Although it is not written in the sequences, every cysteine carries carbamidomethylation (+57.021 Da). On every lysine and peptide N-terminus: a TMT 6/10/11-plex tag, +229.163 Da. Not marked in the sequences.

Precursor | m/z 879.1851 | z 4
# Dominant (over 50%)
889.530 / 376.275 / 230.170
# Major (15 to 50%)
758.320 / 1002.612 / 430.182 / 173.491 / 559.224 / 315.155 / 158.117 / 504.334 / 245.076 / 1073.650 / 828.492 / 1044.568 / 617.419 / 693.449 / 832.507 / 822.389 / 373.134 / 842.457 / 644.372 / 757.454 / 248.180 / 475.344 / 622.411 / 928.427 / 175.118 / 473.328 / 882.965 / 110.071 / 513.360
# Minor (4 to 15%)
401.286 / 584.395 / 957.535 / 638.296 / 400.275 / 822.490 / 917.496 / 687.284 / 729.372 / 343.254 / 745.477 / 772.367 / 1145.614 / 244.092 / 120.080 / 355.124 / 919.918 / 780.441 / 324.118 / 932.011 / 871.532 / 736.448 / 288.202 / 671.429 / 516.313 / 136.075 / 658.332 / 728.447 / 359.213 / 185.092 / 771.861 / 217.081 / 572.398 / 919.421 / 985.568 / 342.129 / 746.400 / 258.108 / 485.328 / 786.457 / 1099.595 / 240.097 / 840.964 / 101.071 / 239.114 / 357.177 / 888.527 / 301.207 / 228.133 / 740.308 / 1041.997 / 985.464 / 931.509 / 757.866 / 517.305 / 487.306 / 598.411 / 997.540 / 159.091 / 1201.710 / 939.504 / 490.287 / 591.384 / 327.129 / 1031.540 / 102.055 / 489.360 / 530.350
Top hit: AVLASMDNENMHTPDIGGQGTTSEAIQDIIR (99%)
Chemical formula: C143[13C]4H242N41[15N]O53S2
Precursor mass error: +1.0 ppm
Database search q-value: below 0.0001
Fragment matches: 101.071: Q immonium, 102.055: E immonium, 110.071: H immonium, 175.118: y1, 228.133: internal IGG, 230.170: intact tag, 288.202: y2, 301.207: b1, 357.177: internal IQD, 400.275: b2, 401.286: y3, 513.360: b3, 516.313: y4, 584.395: b4, 644.372: y5, 671.429: b5, 757.454: y6, 771.861: b12^2, 772.367: b12^2+i, 822.389: b13^2, 828.492: y7, 917.496: b7, 919.421: b15-18^2, 919.918: b15-17^2, 928.427: b15^2, 957.535: y8, 1031.540: b8, 1041.997: b18^2, 1044.568: y9, 1145.614: y10

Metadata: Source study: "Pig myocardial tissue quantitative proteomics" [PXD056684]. Biological source: Sus scrofa domesticus. Conditions of this sample: strain: Large White; material: myocardial tissue. Protease for the digest: trypsin. Note that the data were acquired on Orbitrap Fusion with HCD fragmentation.